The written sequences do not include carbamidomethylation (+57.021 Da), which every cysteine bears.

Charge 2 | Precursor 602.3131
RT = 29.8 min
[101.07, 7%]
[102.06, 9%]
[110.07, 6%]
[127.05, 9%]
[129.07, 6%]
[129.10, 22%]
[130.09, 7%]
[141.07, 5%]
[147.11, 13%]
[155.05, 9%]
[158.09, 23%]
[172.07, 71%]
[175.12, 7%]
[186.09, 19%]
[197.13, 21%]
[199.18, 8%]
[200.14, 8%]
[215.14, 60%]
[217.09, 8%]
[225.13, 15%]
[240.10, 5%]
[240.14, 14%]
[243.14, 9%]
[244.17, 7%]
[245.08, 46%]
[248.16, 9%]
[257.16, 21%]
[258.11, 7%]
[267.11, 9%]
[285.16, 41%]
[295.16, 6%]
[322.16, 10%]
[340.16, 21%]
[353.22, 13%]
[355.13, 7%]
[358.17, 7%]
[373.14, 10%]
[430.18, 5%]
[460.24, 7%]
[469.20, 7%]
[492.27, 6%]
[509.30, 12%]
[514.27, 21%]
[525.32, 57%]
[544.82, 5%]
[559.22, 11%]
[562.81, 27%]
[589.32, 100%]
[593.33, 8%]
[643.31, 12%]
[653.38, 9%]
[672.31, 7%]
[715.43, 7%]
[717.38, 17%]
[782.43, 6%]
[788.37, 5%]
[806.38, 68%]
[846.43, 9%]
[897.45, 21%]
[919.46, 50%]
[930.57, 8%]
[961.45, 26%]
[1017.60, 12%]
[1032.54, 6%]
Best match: GNIIYEHETK
ID confidence: 99%
PTMs: none; Matched intensity: 36%; Cleavages seen: 7 of 9; Observed mass: 1202.612 Da; Residues whose order the peaks leave open: G1-N2, H7-E8
Peak assignments:
- 102.06: immonium E
- 110.07: immonium H
- 129.10: y1-H2O
- 130.09: y1-NH3
- 147.11: y1
- 155.05: b2-NH3
- 172.07: b2
- 248.16: y2
- 257.16: a3
- 285.16: b3
- 322.16: y5++
- 430.18: int(YEH)
- 460.24: y7++
- 514.27: y4
- 559.22: int(YEHE)
- 643.31: y5
- 788.37: y6-H2O
- 806.38: y6
- 919.46: y7
- 1032.54: y8
Likely co-fragmented peptide: EIDEQPAVM[+15.9949]R [z=2] - y1 175.12, b2 243.14, b3 358.17, y4 492.27, y5 589.32, y6 717.38, y7 846.43, y8 961.45

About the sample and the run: Recorded for this sample: material: bacterial cells; medium: meat simulation medium; time: exponential growth phase. The peptides result from digestion with trypsin. Instrument used: Q Exactive HF-X. Fragmentation used: HCD.